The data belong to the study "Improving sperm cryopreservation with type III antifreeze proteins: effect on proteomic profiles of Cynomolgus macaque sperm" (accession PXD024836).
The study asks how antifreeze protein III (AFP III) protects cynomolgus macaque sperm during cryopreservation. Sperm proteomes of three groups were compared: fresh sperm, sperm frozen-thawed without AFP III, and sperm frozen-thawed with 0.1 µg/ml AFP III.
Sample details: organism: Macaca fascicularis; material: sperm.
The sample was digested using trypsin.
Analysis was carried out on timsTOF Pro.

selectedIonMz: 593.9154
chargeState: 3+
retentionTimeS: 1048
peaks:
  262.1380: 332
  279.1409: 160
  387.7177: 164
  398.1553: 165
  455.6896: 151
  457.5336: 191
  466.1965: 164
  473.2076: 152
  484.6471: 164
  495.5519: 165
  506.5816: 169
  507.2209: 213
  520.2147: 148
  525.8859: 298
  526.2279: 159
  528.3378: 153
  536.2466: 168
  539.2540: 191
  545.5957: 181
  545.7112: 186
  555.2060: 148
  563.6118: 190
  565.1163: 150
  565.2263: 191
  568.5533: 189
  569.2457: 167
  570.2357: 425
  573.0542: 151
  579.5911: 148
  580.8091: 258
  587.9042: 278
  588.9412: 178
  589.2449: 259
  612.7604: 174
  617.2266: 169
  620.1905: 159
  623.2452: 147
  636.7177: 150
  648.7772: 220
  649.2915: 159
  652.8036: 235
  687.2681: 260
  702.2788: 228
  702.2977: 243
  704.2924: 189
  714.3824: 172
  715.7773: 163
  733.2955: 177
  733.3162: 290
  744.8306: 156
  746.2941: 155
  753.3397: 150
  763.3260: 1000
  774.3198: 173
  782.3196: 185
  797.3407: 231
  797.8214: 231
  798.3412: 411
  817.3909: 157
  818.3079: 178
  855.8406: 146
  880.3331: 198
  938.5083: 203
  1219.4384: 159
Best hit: ADEC(cam)KFEHNNC(cam)LDK (99%)
Modifications: carbamidomethylation on C4 and carbamidomethylation on C11
Calculated mass: 1778.7352 Da
Precursor error: -6.1 ppm
Neutral mass: 1778.724 Da
Termini: one end was not made by the enzyme
Peak labels: 262.1380 -> y2 | 570.2357 -> y13+++ | 587.9042 -> precursor-H2O+++ | 623.2452 -> b10++ | 649.2915 -> y5 | 652.8036 -> y10++ | 733.2955 -> b6-H2O | 746.2941 -> y6-NH3 | 763.3260 -> y6 | 797.3407 -> y12++ | 880.3331 -> b7